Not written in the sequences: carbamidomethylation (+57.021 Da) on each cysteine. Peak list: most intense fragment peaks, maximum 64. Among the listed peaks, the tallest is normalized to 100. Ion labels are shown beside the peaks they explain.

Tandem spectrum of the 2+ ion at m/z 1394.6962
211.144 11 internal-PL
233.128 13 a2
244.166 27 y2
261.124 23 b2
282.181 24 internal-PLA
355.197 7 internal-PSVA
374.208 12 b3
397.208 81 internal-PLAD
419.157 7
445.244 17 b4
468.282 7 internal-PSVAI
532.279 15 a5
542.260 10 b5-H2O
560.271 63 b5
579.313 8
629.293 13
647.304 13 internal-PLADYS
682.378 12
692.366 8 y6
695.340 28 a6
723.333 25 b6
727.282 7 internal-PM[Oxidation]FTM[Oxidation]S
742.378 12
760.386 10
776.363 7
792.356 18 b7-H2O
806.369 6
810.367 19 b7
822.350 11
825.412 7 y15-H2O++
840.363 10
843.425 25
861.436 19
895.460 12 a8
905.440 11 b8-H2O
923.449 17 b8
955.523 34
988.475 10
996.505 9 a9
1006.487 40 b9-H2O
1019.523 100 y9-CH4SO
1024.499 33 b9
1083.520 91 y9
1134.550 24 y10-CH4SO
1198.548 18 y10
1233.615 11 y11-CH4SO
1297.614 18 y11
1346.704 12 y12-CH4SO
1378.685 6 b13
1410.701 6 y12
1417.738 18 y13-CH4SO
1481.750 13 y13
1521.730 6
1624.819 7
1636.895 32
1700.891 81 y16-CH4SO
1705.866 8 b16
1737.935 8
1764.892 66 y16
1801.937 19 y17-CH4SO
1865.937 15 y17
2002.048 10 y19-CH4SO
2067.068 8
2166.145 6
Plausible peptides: {"YPLADYSLTPSVAIVDPM[Oxidation]FTM[Oxidation]SLPK": "99%"}
Modified residues: oxidation on M18 and oxidation on M21 | Chemical formula: C128H198N26O39S2 | Theoretical neutral mass: 2787.3751 Da | Error: +1.0 ppm | Share of listed intensity explained: 81% | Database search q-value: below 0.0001 | Measured neutral mass: 2787.378 Da | Order not fixed by the main ion series: Y1-P2, P10-V12, P17-F19, T20-L23, P24-K25

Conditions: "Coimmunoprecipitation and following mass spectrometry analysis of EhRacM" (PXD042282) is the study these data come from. Sample from Entamoeba histolytica HM-1:IMSS. Sample conditions: strain: HM-1:IMSS; material: trophozoites; genotype: HA-EhRacM overexpression; treatment: DSP crosslinking; medium: BIS medium; extract: anti-HA co-immunoprecipitation eluate. Peptides were generated by digestion with trypsin. Spectra from Orbitrap Fusion Lumos.